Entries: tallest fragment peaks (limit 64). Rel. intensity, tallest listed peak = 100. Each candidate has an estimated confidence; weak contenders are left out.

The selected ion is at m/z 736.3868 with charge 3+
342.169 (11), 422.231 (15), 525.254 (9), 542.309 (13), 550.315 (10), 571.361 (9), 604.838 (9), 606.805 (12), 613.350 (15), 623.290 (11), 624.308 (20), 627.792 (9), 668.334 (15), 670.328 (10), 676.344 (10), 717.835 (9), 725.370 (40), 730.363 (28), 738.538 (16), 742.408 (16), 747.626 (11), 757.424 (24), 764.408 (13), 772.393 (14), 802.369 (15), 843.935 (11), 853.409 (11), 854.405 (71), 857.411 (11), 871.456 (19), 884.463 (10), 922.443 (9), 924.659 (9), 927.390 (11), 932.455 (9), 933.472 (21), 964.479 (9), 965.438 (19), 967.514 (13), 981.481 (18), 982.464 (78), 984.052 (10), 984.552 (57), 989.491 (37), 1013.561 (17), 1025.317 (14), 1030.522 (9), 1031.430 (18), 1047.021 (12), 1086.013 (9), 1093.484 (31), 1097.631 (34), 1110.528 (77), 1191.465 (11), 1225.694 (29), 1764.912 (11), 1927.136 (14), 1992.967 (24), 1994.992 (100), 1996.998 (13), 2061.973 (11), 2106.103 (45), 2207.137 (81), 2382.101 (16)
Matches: {"VLETKWNLLQQQ[+0.9840]TTTTSSK": "near certain"}
Mods: deamidation on Q12
Formula: C96H159N25O34
Calculated mass: 2206.1481 Da
Precursor mass error: -4.3 ppm
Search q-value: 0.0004
Species: Homo sapiens
Peak identities:
| m/z | ion |
|---|---|
| 422.23 | y4 |
| 542.31 | internal-KWNL |
| 604.84 | b10-NH3++ |
| 613.35 | b10++ |
| 624.31 | y6 |
| 725.37 | y7 |
| 757.42 | b6 |
| 854.41 | y8 |
| 871.46 | b7 |
| 884.46 | b15-H2O++ |
| 933.47 | y16++ |
| 965.44 | y9-NH3 |
| 967.51 | b8-NH3 |
| 982.46 | y9 |
| 984.55 | b8 |
| 989.49 | y17-NH3++ |
| 1093.48 | y10-NH3 |
| 1097.63 | b9 |
| 1110.53 | y10 |
| 1225.69 | b10 |
| 1764.91 | y15 |
| 1994.99 | y17 |

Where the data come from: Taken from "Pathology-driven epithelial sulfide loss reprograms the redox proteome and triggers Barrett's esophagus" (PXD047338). Taxonomy: Homo sapiens. Digestion was done with trypsin. Tandem mass spectra were obtained on timsTOF Pro 2.